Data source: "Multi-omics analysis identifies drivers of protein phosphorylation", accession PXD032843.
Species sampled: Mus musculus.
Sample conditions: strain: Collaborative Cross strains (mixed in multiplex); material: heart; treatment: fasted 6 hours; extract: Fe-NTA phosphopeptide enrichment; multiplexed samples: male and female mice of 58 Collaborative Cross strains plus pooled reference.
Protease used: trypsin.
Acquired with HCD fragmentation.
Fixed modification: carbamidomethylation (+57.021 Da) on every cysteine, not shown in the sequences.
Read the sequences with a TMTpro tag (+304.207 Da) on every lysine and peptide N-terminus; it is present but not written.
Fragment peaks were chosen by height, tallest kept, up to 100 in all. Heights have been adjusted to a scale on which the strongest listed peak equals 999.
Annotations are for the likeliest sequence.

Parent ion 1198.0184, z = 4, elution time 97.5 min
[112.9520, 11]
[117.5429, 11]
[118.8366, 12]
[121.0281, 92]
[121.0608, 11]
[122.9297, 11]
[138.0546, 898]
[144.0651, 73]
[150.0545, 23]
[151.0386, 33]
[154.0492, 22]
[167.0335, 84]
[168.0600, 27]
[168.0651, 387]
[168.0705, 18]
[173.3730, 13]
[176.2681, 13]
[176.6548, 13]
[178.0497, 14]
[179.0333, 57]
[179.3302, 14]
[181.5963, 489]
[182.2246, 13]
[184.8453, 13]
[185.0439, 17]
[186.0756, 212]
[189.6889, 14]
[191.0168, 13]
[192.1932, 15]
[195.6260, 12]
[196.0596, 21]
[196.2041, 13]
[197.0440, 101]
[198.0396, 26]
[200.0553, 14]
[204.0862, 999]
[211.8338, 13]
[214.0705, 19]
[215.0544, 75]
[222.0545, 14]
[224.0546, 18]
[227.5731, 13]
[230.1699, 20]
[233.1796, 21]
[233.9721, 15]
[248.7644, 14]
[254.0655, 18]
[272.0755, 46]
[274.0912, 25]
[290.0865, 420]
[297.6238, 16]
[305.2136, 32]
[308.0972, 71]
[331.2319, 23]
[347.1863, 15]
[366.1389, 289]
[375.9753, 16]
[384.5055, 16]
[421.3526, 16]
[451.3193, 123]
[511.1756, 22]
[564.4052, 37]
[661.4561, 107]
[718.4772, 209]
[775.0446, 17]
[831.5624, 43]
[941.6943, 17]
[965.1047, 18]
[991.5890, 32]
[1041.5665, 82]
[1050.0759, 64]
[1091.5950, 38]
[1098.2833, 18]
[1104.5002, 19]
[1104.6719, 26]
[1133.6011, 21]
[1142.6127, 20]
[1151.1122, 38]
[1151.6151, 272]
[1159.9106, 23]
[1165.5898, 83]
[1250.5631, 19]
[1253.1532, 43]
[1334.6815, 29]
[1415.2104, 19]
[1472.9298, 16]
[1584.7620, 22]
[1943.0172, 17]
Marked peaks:
451.32 y1
564.41 y2
661.46 y3
331.23 y3++
718.48 y4
831.56 y5
991.59 y6
1104.67 y7
138.05 HexNAc fragment oxonium
144.07 HexNAc fragment oxonium
168.07 HexNAc-2H2O oxonium
186.08 HexNAc-H2O oxonium
204.09 HexNAc oxonium
290.09 NeuGc-H2O oxonium
308.10 NeuGc oxonium
366.14 HexHexNAc oxonium
1050.08 Y0++
1151.62 Y1++
1253.15 Y2++
1415.21 Y4++
305.21 whole tag
Proposed peptide: NSTLCDLCIGPLK, glycosylated (about 2690 Da of glycan, composition uncertain)
Match confidence: 0.90
Neutral mass: 4788.044 Da